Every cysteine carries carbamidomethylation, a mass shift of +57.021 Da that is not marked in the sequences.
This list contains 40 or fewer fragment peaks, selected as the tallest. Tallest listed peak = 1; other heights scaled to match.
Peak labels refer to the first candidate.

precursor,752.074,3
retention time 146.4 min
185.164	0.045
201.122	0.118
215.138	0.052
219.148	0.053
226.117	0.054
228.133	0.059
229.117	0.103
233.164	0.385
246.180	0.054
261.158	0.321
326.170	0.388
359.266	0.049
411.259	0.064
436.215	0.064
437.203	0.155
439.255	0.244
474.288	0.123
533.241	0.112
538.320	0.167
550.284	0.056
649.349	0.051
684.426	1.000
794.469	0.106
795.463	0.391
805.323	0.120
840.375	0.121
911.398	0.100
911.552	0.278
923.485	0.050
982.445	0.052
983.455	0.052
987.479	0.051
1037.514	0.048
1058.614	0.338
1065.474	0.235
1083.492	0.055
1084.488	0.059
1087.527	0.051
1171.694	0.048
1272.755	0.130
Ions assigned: 246.180 = y2 +VK, 359.266 = y3 +L, 474.288 = y4 +D, 684.426 = y6 +PL, 911.552 = y8 +VQ, 1058.614 = y9 +F, 1171.694 = y10 +L, 1272.755 = y11 +T, 261.158 = b2 +FL, 840.375 = b9, 911.398 = b10 +A, 982.445 = b11 +A, 1083.492 = b12 +T, 794.469 = y7-H2O, 795.463 = y7-NH3, 1065.474 = b12-H2O, 233.164 = a2, 201.122 = internal LD-CO, 215.138 = internal TL, 226.117 = internal QP, 228.133 = internal VQ, 229.117 = internal LD, 326.170 = internal PLD, 439.255 = internal PLDL, 538.320 = internal PLDLV, 983.455 = b11 iso1, 1084.488 = b12 iso1
Call: FLFGGGGGM(ox)AATLFVQPLDLVK
Confidence: 90%
Modifications: oxidation on M9; Molecular formula: C106H164N24O28S; Intensity explained: 85%; Bonds covered: 11 of 21; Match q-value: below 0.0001; Taxon: Mytilus edulis; Residues whose order the peaks leave open: F1-L2, F3-M9, V15-Q16, P17-L18, V21-K22

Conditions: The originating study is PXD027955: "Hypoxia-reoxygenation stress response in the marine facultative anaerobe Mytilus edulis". Material from Mytilus edulis was analysed. Sample details: material: digestive gland mitochondria; extract: phosphoprotein enrichment; treatment: normoxic control. The proteins were cleaved with trypsin. The data come from Q Exactive.